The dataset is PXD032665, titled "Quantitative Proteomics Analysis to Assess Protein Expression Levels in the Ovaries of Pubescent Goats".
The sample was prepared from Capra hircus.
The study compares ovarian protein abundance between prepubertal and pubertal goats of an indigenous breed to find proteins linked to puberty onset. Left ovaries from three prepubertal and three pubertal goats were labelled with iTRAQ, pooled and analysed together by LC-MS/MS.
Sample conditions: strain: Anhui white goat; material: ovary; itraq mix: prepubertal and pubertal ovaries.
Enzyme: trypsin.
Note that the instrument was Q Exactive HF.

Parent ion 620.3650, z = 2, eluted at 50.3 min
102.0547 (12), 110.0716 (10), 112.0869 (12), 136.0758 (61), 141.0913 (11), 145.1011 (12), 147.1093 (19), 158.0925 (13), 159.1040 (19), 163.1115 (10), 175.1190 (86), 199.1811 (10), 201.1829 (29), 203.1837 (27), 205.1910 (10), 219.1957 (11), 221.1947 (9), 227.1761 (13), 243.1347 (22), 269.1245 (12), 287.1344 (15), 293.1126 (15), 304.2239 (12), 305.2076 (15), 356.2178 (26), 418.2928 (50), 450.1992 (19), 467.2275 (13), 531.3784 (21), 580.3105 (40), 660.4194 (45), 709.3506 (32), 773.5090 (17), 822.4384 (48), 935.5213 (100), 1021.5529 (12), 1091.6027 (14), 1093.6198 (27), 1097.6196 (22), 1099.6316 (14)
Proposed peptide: [iTRAQ8plex]-LLELYER
Posterior probability: 98%
Modified residues: an iTRAQ 8-plex tag on the N-terminus
Formula: C50[13C]7H94N13[15N]O16
Calculated monoisotopic mass: 1238.7177 Da
Precursor error: -1.8 ppm
Matched intensity: 57%
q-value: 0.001
Source protein: ATP-binding cassette sub-family F member 2 (ABCF2, A0A8C2NZH9)
Organism: Capra hircus
Neutral mass: 1238.715 Da
Assignments: [(175.1190, "y1"), (467.2275, "y3"), (580.3105, "y4"), (709.3506, "y5"), (822.4384, "y6"), (418.2928, "b1"), (531.3784, "b2"), (660.4194, "b3"), (773.5090, "b4"), (158.0925, "y1-NH3"), (287.1344, "y2-NH3"), (450.1992, "y3-NH3"), (243.1347, "internal LE"), (293.1126, "internal YE"), (356.2178, "internal LEL"), (102.0547, "imm(E)"), (112.0869, "imm(R-NH3)"), (136.0758, "imm(Y)")]